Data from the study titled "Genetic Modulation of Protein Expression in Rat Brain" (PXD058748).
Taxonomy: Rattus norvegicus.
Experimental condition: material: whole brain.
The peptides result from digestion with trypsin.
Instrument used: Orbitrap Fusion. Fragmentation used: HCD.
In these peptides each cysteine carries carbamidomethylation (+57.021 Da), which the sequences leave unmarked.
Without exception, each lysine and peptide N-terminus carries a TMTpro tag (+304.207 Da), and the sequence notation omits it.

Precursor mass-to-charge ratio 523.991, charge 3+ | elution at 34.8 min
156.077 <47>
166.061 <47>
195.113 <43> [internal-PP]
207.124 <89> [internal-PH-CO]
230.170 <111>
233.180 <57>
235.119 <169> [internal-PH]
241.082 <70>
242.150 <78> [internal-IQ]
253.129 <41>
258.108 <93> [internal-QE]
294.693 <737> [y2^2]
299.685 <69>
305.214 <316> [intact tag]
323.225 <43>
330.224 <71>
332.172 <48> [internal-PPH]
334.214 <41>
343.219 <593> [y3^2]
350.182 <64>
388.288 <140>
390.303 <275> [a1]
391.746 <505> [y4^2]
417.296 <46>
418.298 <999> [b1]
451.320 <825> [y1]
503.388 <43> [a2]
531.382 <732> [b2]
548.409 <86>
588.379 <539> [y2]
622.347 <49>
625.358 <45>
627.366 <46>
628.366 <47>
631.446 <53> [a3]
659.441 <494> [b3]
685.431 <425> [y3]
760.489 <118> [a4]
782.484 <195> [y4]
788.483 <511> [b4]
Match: IIQEPPHK
Certainty: high, 99%
Chemical formula: C60[13C]14H122N14[15N]4O18; Matched intensity: 88%; Bonds covered: 7 of 7; Protein match: Transcription elongation regulator 1 (Tcerg1, A0ABK0LU61); Stretches of unproven order: none